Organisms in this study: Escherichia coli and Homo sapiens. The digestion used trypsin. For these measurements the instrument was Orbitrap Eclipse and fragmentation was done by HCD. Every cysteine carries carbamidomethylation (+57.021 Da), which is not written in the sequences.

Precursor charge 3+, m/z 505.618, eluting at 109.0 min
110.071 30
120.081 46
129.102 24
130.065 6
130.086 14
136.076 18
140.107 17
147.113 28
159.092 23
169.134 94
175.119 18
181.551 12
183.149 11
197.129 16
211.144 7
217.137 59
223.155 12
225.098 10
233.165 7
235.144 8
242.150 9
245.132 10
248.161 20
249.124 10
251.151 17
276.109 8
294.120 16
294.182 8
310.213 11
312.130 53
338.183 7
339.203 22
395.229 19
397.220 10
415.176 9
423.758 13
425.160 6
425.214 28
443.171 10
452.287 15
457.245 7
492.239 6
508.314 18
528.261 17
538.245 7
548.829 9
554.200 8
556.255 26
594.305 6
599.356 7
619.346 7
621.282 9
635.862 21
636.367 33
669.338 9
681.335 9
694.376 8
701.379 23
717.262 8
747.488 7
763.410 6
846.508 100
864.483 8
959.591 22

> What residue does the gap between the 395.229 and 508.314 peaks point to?
The peaks are 113.085 apart, matching leucine or isoleucine (L/I) with residue mass 113.084.

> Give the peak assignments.
147.113 y1 +K
248.161 y2 +T
395.229 y3 +F
508.314 y4 +I
636.367 y5 +Q
846.508 y7 +PI
423.758 y7²⁺
959.591 y8 +L
548.829 y9²⁺ +H
635.862 y11²⁺ +SS
701.379 y12²⁺ +M
245.132 b2 +LM
556.255 b5 +SSH
669.338 b6 +L
129.102 y1-H2O
130.086 y1-NH3
619.346 y5-NH3
538.245 b5-H2O
217.137 a2
528.261 a5
183.149 internal LP-CO
211.144 internal LP
223.155 internal HL-CO
225.098 internal SH
242.150 internal IQ
249.124 internal FT
251.151 internal HL
294.120 internal SSH-H2O
312.130 internal SSH
338.183 internal SHL
339.203 internal PIQ
425.214 internal SSHL
443.171 internal MSSH
452.287 internal LPIQ
599.356 internal PIQIF
110.071 immonium H
120.081 immonium F

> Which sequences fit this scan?
LMSSHLPIQIFTK
How sure: secure, 99%